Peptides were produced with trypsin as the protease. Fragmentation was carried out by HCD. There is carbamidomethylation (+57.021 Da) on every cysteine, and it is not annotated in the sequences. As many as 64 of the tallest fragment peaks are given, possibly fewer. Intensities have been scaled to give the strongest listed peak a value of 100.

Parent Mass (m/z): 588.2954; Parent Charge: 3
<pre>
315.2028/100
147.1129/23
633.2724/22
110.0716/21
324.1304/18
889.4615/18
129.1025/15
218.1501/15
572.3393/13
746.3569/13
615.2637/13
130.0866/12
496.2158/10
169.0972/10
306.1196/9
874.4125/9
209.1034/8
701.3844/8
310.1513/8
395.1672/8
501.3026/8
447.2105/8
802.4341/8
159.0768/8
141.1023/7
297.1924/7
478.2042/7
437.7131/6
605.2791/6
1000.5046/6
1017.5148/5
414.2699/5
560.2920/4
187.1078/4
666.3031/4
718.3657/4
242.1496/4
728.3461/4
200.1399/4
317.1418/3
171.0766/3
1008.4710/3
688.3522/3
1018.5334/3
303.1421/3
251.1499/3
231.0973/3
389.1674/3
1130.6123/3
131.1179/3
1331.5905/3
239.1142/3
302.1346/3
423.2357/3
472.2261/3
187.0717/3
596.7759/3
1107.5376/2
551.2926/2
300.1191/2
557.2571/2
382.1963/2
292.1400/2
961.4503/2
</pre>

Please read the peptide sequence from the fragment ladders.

Precursor m/z 588.2954, charge 3+, neutral mass 1761.864 Da.

y series (read from the C-terminus; start 19.018, water plus a proton):
y1 147.1129: +128.0951 = K
y2 218.1501: +71.0372 = A
y3 315.2028: +97.0527 = P
y4 414.2699: +99.0671 = V
y5 501.3026: +87.0327 = S
y6 572.3393: +71.0367 = A
y7 701.3844: +129.0451 = E
y8 802.4341: +101.0497 = T
y9 889.4615: +87.0274 = S
y10 1017.5148: +128.0533 = Q
y11 1130.6123: +113.0975 = L/I
From the last y ion up to MH+: 632.26 = a gap, left open

b series from the N-terminal end, starting value H+ (1.007):
b ion 187.0717: +186.0644 = possibly W, or A + D, or E + G
b ion 324.1304: +137.0587 = H
b ion 395.1672: +71.0368 = A
b ion 496.2158: +101.0486 = T
b ion 633.2724: +137.0566 = H
b ion 746.3569: +113.0845 = L/I
b ion 874.4125: +128.0556 = Q
b ion 961.4503: +87.0378 = S

Reading, N- to C-terminus: {186.0644}HATHLQSTEASVPAK (unresolved stretches are given as masses). Leu and Ile weigh the same, so both are written L.

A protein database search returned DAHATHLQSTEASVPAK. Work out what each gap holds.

186.0644 = DA (calculated 186.064)
Total: 1761.865 Da calculated, 1761.864 Da from the precursor.

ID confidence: secure
Ions assigned:
147.1129  y1+
218.1501  y2+
315.2028  y3+
414.2699  y4+
501.3026  y5+
572.3393  y6+
701.3844  y7+
802.4341  y8+
889.4615  y9+
1017.5148  y10+
1130.6123  y11+
187.0717  b2+
324.1304  b3+
395.1672  b4+
496.2158  b5+
633.2724  b6+
317.1418  b6++
746.3569  b7+
874.4125  b8+
437.7131  b8++
961.4503  b9+
129.1025  y1-H2O+
130.0866  y1-NH3+
200.1399  y2-H2O+
297.1924  y3-H2O+
242.1496  y5-H2O++
1000.5046  y10-NH3+
306.1196  b3-H2O+
478.2042  b5-H2O+
615.2637  b6-H2O+
728.3461  b7-H2O+
472.2261  b9-H2O++
1331.5905  b13-H2O+
666.3031  b13-H2O++
159.0768  a2+
605.2791  a6+
718.3657  a7+
141.1023  PA-CO internal
169.0972  PA internal
187.1078  SV internal
209.1034  AH internal
231.0973  TE internal
239.1142  TH internal
251.1499  HL internal
292.1400  HAT-H2O internal
302.1346  TEA internal
310.1513  HAT internal
389.1674  STEA internal
423.2357  ATHL internal
447.2105  HATH internal
110.0716  imm. H